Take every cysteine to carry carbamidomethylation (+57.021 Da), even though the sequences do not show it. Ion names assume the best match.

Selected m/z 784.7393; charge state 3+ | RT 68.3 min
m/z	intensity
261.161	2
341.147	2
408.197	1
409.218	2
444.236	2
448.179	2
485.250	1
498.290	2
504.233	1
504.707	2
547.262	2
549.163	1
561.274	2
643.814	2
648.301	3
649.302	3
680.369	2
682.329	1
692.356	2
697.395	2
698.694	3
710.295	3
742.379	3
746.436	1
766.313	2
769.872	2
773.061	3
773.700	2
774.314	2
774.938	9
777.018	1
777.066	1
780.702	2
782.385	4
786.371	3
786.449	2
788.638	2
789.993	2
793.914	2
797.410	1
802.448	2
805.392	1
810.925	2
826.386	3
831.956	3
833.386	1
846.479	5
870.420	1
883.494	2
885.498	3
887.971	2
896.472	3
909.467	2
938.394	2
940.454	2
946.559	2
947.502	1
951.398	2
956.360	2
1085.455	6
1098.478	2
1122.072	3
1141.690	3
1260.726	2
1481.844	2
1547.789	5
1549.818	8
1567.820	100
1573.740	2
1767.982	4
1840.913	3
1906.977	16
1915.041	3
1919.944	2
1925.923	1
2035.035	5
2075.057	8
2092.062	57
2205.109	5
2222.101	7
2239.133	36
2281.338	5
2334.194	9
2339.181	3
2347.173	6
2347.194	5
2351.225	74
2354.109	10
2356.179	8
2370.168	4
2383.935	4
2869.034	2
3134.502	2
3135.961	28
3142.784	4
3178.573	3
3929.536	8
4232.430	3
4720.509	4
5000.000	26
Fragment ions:
- 2092.06: y19
- 2239.13: y20
- 1906.98: y17
- 774.94: y14^2
- 2075.06: y19-NH3
- 2222.10: y20-NH3
- 846.48: y7
- 2035.04: y18
- 1141.69: y10
- 896.47: y16^2
- 831.96: y15^2
- 261.16: b2
- 887.97: y16-NH3^2
- 561.27: b5
- 1260.73: y11-H2O
- 746.44: y13^2
- 408.20: internal GVNH
Proposed sequence: IFGQDENGVNHPVVSFVQPLR (0.98)
Modified residues: none | Mass error: -2.6 ppm | Precursor neutral mass: 2351.196 Da

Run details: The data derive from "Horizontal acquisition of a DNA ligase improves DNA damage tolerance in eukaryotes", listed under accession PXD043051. The sample was sourced from Adineta vaga. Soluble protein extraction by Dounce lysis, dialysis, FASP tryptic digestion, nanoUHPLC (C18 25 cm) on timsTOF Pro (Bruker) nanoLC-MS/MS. Conditions of this sample: material: whole animal soluble protein extract. Proteins were cut into peptides with trypsin. These spectra were measured on timsTOF Pro.